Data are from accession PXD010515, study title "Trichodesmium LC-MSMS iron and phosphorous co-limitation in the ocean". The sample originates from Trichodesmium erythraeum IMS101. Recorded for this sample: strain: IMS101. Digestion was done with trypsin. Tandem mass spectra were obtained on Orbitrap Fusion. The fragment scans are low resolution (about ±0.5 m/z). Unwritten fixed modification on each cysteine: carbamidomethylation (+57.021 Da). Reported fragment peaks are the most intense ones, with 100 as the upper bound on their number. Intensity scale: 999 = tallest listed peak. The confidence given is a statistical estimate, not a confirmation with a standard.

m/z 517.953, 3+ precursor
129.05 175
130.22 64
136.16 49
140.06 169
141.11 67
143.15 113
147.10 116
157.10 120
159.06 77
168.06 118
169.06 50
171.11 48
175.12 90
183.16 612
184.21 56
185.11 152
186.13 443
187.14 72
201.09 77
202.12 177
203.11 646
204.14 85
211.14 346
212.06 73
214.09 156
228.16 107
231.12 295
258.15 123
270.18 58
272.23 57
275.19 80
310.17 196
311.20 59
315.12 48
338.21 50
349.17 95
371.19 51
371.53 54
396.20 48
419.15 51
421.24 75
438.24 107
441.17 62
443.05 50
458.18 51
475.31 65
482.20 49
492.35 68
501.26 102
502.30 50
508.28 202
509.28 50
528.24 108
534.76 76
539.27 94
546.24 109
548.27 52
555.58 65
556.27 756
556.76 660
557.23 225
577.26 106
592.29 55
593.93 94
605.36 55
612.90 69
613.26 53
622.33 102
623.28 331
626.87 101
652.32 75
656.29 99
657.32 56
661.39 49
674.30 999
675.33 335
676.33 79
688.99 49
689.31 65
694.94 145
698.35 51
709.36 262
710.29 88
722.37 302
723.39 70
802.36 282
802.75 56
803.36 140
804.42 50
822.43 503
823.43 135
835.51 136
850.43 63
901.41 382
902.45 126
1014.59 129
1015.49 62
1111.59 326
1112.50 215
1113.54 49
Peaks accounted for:
129.05: y1-H2O
147.10: y1
175.12: y3^2
203.11: a2
231.12: b2
310.17: b3-H2O
349.17: y3
441.17: b4
508.28: y9^2
528.24: b10-NH3^2 or b10-H2O^2
556.27: y10^2
577.26: y5
612.90: y11^2
656.29: y6-H2O
661.39: y12^2
674.30: y6
675.33: y6 iso1
802.36: y7
901.41: y8
902.45: y8 iso1
1014.59: y9
1015.49: y9 iso1
1111.59: y10
1112.50: y10 iso1
Ranking:
1. TEPLPIVKPPMSDK [secure, 99%]
Modified residues: none
Formula: C70H118N16O21S
Bond coverage: 10 of 13
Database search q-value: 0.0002
Source protein: Nitroreductase domain-containing protein (Tery_2359, Q112J5)
Organism: Trichodesmium erythraeum
Observed mass: 1550.837 Da